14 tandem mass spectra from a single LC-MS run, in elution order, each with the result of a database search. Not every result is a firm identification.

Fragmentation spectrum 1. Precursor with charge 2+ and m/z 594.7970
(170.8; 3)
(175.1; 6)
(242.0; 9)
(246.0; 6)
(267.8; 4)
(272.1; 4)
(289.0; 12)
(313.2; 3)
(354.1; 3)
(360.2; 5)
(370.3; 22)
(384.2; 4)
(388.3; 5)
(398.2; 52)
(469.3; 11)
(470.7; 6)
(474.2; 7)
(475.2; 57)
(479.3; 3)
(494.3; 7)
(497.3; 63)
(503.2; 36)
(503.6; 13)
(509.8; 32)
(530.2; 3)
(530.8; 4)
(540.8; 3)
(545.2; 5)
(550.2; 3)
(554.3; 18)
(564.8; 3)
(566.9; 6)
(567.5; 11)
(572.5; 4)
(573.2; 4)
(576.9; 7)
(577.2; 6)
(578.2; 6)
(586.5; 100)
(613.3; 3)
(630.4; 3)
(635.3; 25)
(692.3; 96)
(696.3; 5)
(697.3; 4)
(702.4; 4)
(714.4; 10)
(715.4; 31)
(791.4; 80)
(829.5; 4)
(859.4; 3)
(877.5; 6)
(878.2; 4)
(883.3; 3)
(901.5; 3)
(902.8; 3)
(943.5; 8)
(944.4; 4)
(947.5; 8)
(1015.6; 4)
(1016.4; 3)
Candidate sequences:
1. GIAGVVGC[Carbamidomethyl]N[Deamidated]NAR	0.95
Chemical formula: C47H81N17O17S
Observed mass: 1187.579 Da
Peak annotations:
ion	m/z
y1	175.1
b3	242.0
y2	246.0
y3	360.2
a5	370.3
b5	398.2
a6	469.3
y9(2+)	474.2
y4	475.2
b6-H2O	479.3
b6	497.3
y10(2+)	509.8
b7	554.3
y5	635.3
y6	692.3
b8-H2O	696.3
b8	714.4
y7	791.4
b9	829.5
b10	943.5
b10 M+1	944.4
y9	947.5

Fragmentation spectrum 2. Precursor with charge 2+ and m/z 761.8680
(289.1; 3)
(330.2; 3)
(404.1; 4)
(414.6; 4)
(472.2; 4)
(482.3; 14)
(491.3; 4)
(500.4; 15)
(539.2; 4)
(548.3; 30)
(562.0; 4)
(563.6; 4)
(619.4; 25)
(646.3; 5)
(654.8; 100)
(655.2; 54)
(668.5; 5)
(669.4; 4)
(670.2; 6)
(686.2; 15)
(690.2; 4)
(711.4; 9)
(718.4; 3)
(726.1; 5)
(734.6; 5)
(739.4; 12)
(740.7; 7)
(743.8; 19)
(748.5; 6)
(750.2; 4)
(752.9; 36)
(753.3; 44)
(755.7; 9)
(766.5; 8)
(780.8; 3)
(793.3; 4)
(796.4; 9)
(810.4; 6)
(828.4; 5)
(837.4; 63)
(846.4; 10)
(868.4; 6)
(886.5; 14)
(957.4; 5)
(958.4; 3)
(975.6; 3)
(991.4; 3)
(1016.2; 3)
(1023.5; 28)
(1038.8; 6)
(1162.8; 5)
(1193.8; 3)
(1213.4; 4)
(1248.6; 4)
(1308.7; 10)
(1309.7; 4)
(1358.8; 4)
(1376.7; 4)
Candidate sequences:
1. TLN[Deamidated]GLGEAFAGSDAAK	0.98
Chemical formula: C65H103N17O25
Observed mass: 1521.721 Da
Peak annotations:
ion	m/z
y3	289.1
b3	330.2
y4	404.1
b5-H2O	482.3
y5	491.3
b5	500.4
b6-H2O	539.2
y6	548.3
y7	619.4
y14(2+)	654.8
b7-H2O	668.5
b7	686.2
y15(2+)	711.4
b8-H2O	739.4
y8-H2O	748.5
prec-H2O(2+)	753.3
y8	766.5
y9	837.4
b9-H2O	886.5
b10-H2O	957.4
b10	975.6
y11	1023.5
y14	1308.7
y14 M+1	1309.7
b15-H2O	1358.8
b15	1376.7

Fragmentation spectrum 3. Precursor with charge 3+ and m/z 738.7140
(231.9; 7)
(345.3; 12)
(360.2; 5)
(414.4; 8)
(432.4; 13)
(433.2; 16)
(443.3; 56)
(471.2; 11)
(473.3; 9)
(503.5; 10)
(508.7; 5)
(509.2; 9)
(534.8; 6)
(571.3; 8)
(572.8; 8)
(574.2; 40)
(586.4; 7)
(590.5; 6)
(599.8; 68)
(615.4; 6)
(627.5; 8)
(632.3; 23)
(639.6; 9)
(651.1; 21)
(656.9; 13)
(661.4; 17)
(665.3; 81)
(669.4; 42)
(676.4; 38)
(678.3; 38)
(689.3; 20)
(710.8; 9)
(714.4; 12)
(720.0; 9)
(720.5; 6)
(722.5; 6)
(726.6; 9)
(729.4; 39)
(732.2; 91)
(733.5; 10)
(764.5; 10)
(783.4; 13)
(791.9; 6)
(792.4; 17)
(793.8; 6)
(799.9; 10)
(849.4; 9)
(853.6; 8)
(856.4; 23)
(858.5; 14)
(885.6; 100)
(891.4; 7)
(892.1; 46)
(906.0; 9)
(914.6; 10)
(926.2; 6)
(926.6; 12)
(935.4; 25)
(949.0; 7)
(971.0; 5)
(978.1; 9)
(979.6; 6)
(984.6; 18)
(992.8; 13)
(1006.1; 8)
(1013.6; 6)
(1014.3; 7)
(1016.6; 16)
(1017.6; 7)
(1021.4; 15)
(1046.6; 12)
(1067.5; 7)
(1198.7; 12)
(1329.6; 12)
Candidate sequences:
1. GMPVKDTGAPIQMPVGEASLGR with an M+3 precursor	0.90
2. GMPVKDTGAPIQ[Deamidated]MPVGEASLGR with an M+2 precursor	0.10
Chemical formula: C94H159N27O30S2
Observed mass: 2213.120 Da (M+3 peak)
Peak annotations, assuming the first:
ion	m/z
y3	345.3
y4-H2O	414.4
y4	432.4
y9(2+)	443.3
y5	503.5
y11(2+)	572.8
y6-NH3	615.4
y6	632.3
y13(2+)	678.3
y7	689.3
b7	729.4
prec-H2O(3+)	732.2
y16(2+)	792.4
y9	885.6
y10	1016.6
y10 M+1	1017.6
b11	1067.5

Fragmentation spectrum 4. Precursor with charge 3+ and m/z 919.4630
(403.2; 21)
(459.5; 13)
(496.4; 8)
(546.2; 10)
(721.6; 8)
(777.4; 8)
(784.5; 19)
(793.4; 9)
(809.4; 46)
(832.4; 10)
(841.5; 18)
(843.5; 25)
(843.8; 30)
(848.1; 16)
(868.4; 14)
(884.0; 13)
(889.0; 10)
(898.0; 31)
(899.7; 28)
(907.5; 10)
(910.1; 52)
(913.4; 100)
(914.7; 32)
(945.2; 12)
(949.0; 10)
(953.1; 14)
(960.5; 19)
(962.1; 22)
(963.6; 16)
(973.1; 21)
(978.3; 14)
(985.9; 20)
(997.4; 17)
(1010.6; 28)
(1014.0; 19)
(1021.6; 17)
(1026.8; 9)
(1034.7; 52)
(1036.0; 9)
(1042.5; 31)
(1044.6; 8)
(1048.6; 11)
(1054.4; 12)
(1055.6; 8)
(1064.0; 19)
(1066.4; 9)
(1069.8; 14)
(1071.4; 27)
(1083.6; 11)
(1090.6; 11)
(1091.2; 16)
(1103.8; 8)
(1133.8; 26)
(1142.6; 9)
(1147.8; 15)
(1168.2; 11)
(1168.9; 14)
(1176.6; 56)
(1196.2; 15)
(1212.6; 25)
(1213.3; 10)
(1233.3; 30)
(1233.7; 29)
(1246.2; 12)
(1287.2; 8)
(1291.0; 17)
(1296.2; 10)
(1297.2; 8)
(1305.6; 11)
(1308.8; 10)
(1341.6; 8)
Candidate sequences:
1. DLDDLVIERPC[Carbamidomethyl]LEIIQNSEVIDR with an M+2 precursor	0.99
Chemical formula: C117H196N32O42S
Observed mass: 2755.367 Da (M+2 peak)
Peak annotations:
ion	m/z
y3	403.2
b7	784.5
y7	832.4
b14(2+)	841.5
y14(2+)	843.5
b15(2+)	898.0
b8	913.4
b16-H2O(2+)	953.1
y8	960.5
b16(2+)	962.1
y16(2+)	985.9
y17(2+)	1042.5
b20(2+)	1176.6
b21(2+)	1233.3
b22(2+)	1291.0

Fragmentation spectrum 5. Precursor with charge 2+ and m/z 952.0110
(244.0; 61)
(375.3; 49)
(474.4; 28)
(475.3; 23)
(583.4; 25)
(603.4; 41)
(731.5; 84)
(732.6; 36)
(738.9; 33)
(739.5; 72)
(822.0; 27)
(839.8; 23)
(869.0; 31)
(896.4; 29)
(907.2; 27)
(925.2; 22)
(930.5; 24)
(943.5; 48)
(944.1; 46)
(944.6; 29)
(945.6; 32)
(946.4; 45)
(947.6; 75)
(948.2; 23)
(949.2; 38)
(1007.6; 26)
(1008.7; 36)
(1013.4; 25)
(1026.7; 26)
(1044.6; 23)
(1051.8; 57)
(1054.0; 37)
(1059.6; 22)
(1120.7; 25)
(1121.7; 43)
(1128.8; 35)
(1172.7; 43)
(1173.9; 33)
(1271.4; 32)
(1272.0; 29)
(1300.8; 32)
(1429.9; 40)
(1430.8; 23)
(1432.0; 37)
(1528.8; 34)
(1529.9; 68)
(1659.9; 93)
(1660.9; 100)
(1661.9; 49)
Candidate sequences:
1. LLAQIN[Deamidated]EIFEKEVMPK	0.55
2. LLAQ[Deamidated]INEIFEKEVMPK	0.40
Observed mass: 1902.007 Da
Peak annotations, assuming the first:
ion	m/z
y3	375.3
y4	474.4
y5	603.4
y6	731.5
y6 M+1	732.6
y12(2+)	739.5
y8	1007.6
b9-NH3	1026.7
y9	1120.7
b10	1172.7
b11	1300.8
b12	1429.9
b12 M+1	1430.8
b13	1528.8
b14	1659.9
b14 M+1	1660.9

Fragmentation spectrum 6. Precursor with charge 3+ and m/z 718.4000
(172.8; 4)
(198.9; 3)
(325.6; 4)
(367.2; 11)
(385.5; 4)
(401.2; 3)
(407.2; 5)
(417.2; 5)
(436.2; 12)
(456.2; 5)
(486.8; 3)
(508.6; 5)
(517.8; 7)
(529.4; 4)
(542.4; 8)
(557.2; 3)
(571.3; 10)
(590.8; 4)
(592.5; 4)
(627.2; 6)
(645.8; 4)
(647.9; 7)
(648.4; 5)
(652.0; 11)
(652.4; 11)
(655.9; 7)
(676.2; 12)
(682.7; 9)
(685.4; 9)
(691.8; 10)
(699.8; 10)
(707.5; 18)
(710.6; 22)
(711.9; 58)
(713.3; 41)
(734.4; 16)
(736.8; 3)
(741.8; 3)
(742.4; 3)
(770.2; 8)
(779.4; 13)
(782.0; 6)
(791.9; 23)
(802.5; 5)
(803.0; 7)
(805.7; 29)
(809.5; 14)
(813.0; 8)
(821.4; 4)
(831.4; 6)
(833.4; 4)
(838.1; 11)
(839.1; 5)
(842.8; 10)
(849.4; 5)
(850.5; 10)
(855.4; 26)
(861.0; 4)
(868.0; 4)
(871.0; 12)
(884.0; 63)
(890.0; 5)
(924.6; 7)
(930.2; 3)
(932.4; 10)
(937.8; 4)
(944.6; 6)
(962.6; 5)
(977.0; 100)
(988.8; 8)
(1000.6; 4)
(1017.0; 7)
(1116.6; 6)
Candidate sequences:
1. VVSVGEIVDAVVLDIKPENR with an M+2 precursor	0.98
Chemical formula: C95H163N25O31
Observed mass: 2152.178 Da (M+2 peak)
Peak annotations:
ion	m/z
b4-H2O	367.2
y3-NH3	401.2
y7(2+)	436.2
b6	571.3
y18(3+)	652.0
prec-H2O(3+)	711.9
y13(2+)	734.4
y15(2+)	855.4
y16(2+)	884.0
b18(2+)	932.4
y18(2+)	977.0

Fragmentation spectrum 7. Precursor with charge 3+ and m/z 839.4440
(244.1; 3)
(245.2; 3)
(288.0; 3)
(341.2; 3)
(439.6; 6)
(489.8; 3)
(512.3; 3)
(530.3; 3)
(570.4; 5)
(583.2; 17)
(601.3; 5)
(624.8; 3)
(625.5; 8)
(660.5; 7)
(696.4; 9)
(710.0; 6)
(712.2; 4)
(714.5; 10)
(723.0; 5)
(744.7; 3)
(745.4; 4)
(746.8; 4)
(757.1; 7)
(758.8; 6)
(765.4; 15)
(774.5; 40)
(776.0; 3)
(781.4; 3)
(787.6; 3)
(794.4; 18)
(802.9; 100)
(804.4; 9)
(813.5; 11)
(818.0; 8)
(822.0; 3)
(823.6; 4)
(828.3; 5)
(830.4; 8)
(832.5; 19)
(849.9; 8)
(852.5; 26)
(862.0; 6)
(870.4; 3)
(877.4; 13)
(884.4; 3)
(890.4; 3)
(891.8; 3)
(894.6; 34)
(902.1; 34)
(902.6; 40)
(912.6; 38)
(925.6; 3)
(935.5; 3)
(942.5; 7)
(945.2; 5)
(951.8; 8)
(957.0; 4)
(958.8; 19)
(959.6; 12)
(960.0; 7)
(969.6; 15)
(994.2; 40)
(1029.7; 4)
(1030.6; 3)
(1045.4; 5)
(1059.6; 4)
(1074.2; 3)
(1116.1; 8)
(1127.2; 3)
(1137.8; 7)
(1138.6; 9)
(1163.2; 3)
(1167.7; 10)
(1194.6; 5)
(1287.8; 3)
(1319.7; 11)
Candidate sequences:
1. EIESAALVVQEVAEAAVVPVNHEI	0.90
Chemical formula: C111H182N28O38
Observed mass: 2515.310 Da
Cleavage: one end was not made by the enzyme
Peak annotations:
ion	m/z
b5	530.3
b6-H2O	583.2
b6	601.3
b7-H2O	696.4
b7	714.5
y15(2+)	802.9
b8	813.5
y16(2+)	852.5
b9-H2O	894.6
y17(2+)	902.1
b9	912.6
y18(2+)	958.8
y9-H2O	959.6
y19(2+)	994.2
y20(2+)	1029.7
y22(2+)	1137.8

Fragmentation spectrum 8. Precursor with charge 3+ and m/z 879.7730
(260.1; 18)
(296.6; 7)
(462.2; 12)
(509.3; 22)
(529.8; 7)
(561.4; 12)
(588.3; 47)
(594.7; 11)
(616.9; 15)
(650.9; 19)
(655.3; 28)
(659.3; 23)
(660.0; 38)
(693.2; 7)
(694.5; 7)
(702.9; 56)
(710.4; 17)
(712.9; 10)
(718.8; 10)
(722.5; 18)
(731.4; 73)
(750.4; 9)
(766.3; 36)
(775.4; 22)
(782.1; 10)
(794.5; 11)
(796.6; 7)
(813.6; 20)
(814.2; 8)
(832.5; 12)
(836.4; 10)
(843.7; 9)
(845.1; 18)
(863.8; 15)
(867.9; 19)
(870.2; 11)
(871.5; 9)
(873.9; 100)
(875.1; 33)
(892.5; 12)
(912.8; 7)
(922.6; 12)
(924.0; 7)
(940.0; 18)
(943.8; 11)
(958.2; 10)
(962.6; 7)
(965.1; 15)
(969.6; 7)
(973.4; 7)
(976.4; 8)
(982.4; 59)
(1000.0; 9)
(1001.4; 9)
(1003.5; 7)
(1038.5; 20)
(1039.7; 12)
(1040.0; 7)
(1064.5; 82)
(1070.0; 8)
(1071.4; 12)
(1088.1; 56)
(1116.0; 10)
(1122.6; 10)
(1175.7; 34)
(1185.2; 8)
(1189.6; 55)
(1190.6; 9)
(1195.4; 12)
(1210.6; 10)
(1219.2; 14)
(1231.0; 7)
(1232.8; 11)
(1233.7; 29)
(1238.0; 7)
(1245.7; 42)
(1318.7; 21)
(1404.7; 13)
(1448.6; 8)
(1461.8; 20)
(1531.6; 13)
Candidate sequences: not identified
Observed mass: 2636.297 Da

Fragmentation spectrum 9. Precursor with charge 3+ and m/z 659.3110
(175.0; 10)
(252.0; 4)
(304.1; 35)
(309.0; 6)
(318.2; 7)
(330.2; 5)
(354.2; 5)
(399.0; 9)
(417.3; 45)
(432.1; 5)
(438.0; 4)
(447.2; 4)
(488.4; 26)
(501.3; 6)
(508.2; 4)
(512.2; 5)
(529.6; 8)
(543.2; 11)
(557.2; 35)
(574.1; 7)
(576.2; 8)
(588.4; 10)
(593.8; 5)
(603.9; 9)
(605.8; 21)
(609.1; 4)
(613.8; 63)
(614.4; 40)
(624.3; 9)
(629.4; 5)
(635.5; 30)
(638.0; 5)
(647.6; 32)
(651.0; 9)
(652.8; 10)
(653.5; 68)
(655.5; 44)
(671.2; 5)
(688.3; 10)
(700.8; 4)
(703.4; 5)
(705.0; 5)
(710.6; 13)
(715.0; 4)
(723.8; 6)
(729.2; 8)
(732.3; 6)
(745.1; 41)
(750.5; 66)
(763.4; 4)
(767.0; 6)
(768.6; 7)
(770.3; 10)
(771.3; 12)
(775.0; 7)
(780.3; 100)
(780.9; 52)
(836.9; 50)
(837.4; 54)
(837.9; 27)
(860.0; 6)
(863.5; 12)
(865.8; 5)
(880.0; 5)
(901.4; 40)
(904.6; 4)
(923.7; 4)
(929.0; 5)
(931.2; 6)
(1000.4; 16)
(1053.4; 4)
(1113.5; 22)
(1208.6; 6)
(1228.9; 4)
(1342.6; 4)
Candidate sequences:
1. MN[Deamidated]FNSFEEILDFAIER	0.55
2. MNFN[Deamidated]SFEEILDFAIER	0.35
Observed mass: 1974.911 Da
Peak annotations, assuming the first:
ion	m/z
y1	175.0
y2	304.1
y5(2+)	318.2
y3	417.3
y4	488.4
b4	508.2
b9(2+)	557.2
b10(2+)	613.8
y5	635.5
prec-H2O(3+)	653.5
b12(2+)	745.1
y6	750.5
b13-H2O(2+)	771.3
b13(2+)	780.3
b14(2+)	836.9
y7	863.5
y14(2+)	865.8
b15(2+)	901.4
b8	1000.4
b9	1113.5
b10-H2O	1208.6

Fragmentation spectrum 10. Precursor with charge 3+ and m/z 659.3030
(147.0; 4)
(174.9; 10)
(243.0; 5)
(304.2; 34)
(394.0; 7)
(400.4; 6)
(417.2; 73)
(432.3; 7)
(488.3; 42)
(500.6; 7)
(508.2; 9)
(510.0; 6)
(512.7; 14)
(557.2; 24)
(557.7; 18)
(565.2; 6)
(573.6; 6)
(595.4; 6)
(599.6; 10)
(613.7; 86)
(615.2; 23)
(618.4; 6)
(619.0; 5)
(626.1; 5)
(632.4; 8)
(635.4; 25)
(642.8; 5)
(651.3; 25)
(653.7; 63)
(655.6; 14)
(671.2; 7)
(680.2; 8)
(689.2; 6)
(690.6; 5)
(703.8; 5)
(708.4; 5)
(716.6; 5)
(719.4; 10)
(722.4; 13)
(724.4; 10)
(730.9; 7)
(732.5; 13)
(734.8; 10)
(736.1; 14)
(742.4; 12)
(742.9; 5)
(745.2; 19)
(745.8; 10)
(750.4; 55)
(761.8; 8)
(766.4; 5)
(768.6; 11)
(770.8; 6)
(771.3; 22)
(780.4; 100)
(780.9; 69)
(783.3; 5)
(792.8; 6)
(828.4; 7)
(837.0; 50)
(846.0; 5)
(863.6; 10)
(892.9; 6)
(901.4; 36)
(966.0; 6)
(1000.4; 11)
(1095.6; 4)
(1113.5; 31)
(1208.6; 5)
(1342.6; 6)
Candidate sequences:
1. MN[Deamidated]FNSFEEILDFAIER	0.85
2. MNFN[Deamidated]SFEEILDFAIER	0.10
Chemical formula: C89H130N20O29S
Observed mass: 1974.887 Da
Peak annotations, assuming the first:
ion	m/z
y2	304.2
b3	394.0
y3	417.2
y7(2+)	432.3
y4	488.3
b8(2+)	500.6
b4	508.2
b9(2+)	557.2
b5	595.4
b10(2+)	613.7
y5	635.4
prec-H2O(3+)	653.7
b11(2+)	671.2
y12(2+)	734.8
b12-H2O(2+)	736.1
b6	742.4
b12(2+)	745.2
y6	750.4
b13-H2O(2+)	771.3
b13(2+)	780.4
b14(2+)	837.0
y7	863.6
b15(2+)	901.4
b8	1000.4
b9	1113.5
b10-H2O	1208.6

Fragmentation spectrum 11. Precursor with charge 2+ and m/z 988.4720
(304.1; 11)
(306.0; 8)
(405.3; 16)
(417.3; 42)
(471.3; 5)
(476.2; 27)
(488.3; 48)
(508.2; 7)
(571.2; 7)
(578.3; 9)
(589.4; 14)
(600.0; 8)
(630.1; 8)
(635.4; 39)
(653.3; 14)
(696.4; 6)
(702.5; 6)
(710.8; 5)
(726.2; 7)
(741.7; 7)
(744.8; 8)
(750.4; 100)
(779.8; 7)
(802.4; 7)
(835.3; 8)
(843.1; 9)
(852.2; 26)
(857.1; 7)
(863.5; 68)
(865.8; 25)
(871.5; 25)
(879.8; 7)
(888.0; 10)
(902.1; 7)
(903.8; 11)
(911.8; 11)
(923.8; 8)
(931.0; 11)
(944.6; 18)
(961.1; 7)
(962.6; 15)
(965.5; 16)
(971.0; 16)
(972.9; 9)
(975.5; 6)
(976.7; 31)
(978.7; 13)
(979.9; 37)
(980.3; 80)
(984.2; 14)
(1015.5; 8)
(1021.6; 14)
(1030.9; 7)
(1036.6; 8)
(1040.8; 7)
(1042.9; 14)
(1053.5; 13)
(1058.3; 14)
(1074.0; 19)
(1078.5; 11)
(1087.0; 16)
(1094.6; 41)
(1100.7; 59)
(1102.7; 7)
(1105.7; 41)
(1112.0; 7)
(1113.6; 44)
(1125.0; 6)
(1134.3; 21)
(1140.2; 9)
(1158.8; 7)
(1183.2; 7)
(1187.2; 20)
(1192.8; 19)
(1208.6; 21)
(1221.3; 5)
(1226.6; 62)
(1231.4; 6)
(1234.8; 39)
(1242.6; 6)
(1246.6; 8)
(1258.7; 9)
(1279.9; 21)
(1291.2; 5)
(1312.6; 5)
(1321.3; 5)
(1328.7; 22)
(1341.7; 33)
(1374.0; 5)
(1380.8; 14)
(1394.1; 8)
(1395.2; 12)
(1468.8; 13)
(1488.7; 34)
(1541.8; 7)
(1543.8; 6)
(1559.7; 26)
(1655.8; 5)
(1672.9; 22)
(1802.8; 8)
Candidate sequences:
1. MNFN[Deamidated]SFEEILDFAIER	0.60
2. MN[Deamidated]FNSFEEILDFAIER	0.30
Observed mass: 1974.929 Da
Peak annotations, assuming the first:
ion	m/z
y3	417.3
y4-NH3	471.3
y4	488.3
b4	508.2
b5-NH3	578.3
y5	635.4
y6	750.4
y14-H2O(2+)	857.1
y7	863.5
b7	871.5
y8	976.7
prec-H2O(2+)	979.9
prec-NH3(2+)	980.3
y9	1105.7
b9	1113.6
b10-H2O	1208.6
b10	1226.6
y10	1234.8
b11	1341.7
y12	1468.8
b12	1488.7
b13-H2O	1541.8
b13	1559.7
b14-NH3	1655.8
b14	1672.9

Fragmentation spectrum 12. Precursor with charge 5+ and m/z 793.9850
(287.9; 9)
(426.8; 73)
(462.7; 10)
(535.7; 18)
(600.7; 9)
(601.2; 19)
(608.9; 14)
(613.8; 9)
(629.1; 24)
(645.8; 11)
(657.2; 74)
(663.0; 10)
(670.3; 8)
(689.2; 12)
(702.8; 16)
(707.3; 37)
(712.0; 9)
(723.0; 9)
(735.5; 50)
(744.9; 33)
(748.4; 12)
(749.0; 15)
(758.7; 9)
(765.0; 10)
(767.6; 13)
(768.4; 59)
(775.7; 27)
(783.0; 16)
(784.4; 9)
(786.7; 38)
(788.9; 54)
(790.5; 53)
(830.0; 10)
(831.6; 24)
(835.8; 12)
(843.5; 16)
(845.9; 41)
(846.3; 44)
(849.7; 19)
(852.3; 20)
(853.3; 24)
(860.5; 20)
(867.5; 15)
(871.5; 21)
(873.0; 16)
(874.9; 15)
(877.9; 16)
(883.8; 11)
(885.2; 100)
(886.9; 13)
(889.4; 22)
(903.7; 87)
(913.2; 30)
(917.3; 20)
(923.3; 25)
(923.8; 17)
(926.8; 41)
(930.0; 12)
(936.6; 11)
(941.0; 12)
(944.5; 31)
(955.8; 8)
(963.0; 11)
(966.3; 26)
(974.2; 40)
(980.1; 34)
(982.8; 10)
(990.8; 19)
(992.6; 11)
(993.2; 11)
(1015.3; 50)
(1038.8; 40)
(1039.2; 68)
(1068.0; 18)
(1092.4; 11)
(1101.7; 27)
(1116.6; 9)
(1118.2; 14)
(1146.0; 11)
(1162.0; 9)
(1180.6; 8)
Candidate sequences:
1. ADISFVGTWKDDIKIDQEAVASYVGGEFAPNGGAHSGR with an M+1 precursor	0.85
Chemical formula: C175H262N48O58
Observed mass: 3964.889 Da (M+1 peak)
Peak annotations:
ion	m/z
y9(2+)	426.8
b20(3+)	744.9
b21(3+)	768.4
prec-H2O(5+)	790.5
b29(3+)	1038.8
b20(2+)	1116.6

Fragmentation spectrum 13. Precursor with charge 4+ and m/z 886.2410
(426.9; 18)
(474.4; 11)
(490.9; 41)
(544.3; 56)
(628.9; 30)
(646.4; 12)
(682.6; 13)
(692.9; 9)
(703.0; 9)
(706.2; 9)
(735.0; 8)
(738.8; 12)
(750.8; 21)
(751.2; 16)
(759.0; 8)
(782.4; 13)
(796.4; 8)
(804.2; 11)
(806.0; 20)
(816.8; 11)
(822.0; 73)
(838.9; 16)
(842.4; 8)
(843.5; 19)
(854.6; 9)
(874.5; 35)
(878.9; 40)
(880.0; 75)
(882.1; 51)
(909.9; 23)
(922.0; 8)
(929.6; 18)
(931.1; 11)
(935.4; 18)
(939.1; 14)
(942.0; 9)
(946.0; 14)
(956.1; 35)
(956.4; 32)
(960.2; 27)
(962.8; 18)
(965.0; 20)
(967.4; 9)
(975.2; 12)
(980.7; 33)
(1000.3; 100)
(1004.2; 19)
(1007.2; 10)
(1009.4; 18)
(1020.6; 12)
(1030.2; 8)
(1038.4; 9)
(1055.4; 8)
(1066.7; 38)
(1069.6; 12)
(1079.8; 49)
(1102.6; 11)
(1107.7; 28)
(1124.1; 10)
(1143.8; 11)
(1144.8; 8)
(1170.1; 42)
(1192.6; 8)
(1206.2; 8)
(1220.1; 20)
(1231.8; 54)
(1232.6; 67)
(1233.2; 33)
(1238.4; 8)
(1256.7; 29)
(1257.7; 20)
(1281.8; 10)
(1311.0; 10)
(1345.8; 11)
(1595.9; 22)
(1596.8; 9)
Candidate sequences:
1. RADILIVAAGVPDLVKPEWIKPGAC[Carbamidomethyl]VIDVGVNR with an M+1 precursor	0.75
Observed mass: 3540.935 Da (M+1 peak)
Peak annotations:
ion	m/z
b8(2+)	426.9
b10(2+)	490.9
y5	544.3
y12(2+)	628.9
b13(2+)	646.4
b6	682.6
b14(2+)	703.0
y20(3+)	751.2
b16(2+)	816.8
y8-NH3 or y23(3+)	854.6
b18(2+)	929.6
b10	980.7
b28(3+)	1000.3
b11	1079.8
y10	1102.6
y22(2+)	1231.8
y12	1256.7
y12 M+1	1257.7

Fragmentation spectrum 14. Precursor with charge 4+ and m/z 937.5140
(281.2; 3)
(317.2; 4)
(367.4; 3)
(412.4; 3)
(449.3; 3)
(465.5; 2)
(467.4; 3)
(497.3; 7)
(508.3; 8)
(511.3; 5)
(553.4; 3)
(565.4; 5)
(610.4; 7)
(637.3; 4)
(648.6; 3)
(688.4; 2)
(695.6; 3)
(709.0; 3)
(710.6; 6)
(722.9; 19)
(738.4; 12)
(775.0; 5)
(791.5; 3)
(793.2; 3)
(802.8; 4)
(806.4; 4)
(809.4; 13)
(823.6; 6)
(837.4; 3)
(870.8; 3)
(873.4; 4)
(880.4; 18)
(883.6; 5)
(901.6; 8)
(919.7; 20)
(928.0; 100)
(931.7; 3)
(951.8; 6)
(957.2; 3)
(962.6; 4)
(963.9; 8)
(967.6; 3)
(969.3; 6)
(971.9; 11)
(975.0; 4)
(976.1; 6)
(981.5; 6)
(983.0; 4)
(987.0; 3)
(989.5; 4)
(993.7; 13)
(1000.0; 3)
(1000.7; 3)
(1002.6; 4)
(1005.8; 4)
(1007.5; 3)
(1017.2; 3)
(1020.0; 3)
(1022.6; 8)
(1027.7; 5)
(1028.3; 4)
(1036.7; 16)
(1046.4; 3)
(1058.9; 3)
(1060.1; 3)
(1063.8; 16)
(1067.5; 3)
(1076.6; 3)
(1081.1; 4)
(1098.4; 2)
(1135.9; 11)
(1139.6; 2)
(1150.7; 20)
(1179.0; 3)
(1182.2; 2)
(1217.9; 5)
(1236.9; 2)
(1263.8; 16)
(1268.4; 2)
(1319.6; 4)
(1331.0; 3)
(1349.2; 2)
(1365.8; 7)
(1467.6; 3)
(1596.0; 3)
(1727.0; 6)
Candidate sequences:
1. DHVLGRPIEIETDLLTLATAIVPPNNEALAQFFK with an M+1 precursor	0.60
Observed mass: 3746.027 Da (M+1 peak)
Peak annotations:
ion	m/z
b13(2+) or y13(2+)	738.4
y7-H2O	806.4
y16(2+)	880.4
y9	1067.5
b32(2+)	1727.0

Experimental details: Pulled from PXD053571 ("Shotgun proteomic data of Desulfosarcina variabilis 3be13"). Biological source: Desulfosarcina variabilis str. Montpellier. Cell pellets lysed in urea/thiourea, reduced, alkylated, trypsin digested in solution; nanoLC 240-min gradient, captive spray, amaZon speed ETD ion trap, positive mode, top 20 MS/MS. Experimental condition: strain: 3be13; material: cell pellet. Proteins were cut into peptides with trypsin. Analysis was carried out on Bruker Daltonics amaZon series. Expect fragment mass errors of up to 0.5 m/z.